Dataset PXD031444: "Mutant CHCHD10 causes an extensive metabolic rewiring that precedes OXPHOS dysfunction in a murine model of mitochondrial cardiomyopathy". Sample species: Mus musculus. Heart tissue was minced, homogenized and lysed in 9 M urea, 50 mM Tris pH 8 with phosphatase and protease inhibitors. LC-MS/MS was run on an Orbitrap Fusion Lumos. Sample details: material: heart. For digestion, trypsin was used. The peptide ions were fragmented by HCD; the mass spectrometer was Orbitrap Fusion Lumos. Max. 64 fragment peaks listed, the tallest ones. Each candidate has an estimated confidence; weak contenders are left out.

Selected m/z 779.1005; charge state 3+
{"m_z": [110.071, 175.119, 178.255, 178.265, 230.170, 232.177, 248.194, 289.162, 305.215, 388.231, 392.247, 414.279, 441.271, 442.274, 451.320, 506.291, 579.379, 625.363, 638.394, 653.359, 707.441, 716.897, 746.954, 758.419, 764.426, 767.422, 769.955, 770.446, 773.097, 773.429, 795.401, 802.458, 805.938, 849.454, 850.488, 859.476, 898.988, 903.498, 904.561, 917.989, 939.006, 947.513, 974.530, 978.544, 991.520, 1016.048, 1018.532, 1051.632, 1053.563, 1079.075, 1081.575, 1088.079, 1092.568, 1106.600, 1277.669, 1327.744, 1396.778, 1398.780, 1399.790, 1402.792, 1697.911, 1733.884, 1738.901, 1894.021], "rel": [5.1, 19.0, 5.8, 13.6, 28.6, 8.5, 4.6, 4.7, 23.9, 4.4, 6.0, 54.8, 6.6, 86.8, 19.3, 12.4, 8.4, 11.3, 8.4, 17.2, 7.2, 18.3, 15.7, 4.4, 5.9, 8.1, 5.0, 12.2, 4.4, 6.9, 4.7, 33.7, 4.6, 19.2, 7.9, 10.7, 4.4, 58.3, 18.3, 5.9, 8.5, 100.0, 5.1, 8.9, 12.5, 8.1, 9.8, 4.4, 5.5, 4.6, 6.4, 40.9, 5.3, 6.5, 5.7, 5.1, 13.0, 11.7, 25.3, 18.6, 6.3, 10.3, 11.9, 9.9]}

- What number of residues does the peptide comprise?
  Residue count: 15.

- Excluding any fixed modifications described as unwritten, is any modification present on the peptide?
  Yes, the peptide has a TMTpro tag on the N-terminus, carbamidomethylation on C5 and a TMTpro tag on K6.

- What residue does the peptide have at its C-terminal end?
  Arginine, i.e. R.

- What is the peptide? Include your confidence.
  1. [TMTpro]-HPVSC[Carbamidomethyl]K[TMTpro]DTPGFIVNR (99%)

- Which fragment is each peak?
  y1 175.119; y2 289.162; y3 388.231; y7 802.458; y8 903.498; y9 1018.532; y11^2 805.938; y12 1697.911; y12^2 849.454; y13^2 898.988; y14 1894.021; y14^2 947.513; b1 442.274; b3 638.394; b7^2 716.897; b8^2 767.422; b11^2 917.989; b12^2 974.530; y14-17^2 939.006; b8-18^2 758.419; a1 414.279; parent-18^3 773.097; parent-17^3 773.429; int SC[Carbamidomethyl]K[TMTpro]D 795.401; int PVSC[Carbamidomethyl]K[TMTpro]D 991.520; imm H 110.071; intact tag 305.215

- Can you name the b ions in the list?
  b1, b3, b7, b8, b11 and b12.

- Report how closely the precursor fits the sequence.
  Calculated m/z: 779.0994; error: +1.4 ppm.

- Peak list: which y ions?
  y1, y2, y3, y7, y8, y9, y11, y12, y13 and y14.